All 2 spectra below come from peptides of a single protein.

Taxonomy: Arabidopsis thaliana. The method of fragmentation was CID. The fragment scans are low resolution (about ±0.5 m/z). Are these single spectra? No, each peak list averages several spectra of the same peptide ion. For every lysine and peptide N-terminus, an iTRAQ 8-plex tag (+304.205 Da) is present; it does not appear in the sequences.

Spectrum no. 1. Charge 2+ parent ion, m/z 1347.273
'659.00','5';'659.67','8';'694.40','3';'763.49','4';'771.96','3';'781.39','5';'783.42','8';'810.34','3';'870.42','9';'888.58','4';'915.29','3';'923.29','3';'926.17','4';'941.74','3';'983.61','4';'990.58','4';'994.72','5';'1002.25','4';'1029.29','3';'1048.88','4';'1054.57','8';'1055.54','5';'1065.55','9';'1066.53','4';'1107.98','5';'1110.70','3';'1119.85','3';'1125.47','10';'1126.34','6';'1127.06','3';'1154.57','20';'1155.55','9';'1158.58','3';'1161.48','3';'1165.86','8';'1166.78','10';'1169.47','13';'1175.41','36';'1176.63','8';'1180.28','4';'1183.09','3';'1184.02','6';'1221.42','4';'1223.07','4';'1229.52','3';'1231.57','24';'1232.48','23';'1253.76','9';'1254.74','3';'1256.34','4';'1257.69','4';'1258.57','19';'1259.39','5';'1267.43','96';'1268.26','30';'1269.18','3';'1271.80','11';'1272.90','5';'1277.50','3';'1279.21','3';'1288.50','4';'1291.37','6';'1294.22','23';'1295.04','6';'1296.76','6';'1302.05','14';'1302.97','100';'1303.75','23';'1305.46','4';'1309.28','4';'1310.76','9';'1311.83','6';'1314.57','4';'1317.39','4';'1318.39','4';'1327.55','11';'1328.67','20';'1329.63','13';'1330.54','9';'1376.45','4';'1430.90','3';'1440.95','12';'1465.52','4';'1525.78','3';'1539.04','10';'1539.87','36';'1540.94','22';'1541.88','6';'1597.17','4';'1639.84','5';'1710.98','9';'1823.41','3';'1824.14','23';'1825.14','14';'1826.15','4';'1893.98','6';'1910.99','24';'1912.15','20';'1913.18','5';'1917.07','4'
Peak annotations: 783.42 (y8) | 870.42 (y9 or b6) | 983.61 (y10) | 1054.57 (b8) | 1055.54 (b8 isotope) | 1154.57 (y12) | 1155.55 (y12 isotope) | 1169.47 (b9) | 1253.76 (y13) | 1254.74 (y13 isotope) | 1310.76 (b11-NH3) | 1311.83 (b11-NH3 isotope) | 1327.55 (b11) | 1440.95 (b12) | 1539.87 (b13) | 1540.94 (b13 isotope) | 1639.84 (y17) | 1710.98 (b15) | 1824.14 (b16 or y19) | 1893.98 (b17-NH3) | 1910.99 (b17) | 1912.15 (b17 isotope)
Leading candidate: ALGLPNAIDGTLVGNLSPELVLAAA
How sure: high, 98%

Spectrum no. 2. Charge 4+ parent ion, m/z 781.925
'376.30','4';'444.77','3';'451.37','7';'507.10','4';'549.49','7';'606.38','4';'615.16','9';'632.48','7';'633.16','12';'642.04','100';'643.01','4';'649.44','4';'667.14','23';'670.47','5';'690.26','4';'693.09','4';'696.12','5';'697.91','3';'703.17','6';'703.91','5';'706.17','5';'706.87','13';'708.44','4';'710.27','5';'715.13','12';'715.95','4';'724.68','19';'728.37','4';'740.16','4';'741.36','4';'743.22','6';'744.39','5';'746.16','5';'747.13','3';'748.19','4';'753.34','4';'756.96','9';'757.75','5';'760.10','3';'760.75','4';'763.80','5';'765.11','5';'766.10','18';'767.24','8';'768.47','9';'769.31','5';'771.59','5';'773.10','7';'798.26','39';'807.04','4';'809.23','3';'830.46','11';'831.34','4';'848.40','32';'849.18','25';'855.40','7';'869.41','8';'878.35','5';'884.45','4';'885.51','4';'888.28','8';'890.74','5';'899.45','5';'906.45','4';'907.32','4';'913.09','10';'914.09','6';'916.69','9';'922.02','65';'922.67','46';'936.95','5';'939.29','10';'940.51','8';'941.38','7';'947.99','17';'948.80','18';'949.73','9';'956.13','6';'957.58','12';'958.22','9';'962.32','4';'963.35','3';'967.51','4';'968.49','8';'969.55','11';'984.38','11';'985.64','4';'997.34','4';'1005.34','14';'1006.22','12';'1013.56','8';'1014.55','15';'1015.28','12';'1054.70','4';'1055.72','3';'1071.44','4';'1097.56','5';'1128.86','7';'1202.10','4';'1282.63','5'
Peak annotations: 376.30 (b1) | 615.16 (y13+++) | 642.04 (b10++) | 649.44 (b4) | 667.14 (y9++) | 690.26 (y6) | 724.68 (y10++) | 756.96 (b12-H2O++) | 766.10 (b12++) | 798.26 (y11++) | 830.46 (b13-H2O++) | 848.40 (y12++) | 869.41 (b6) | 913.09 (y13-H2O++) | 922.02 (y13++) | 957.58 (y14++) | 984.38 (b7) | 1014.55 (y15++) | 1097.56 (b8)
Leading candidate: ATTAGYDLNAFTFDPIKESIVSR
How sure: high, 99%

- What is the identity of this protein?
  Thiamine thiazole synthase, chloroplastic (THI1, Q38814).

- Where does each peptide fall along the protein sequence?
  ATTAGYDLNAFTFDPIKESIVSR (46-68), ALGLPNAIDGTLVGNLSPELVLAAA (317-341).

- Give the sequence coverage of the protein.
  14% of the protein: 48 of 349 residues.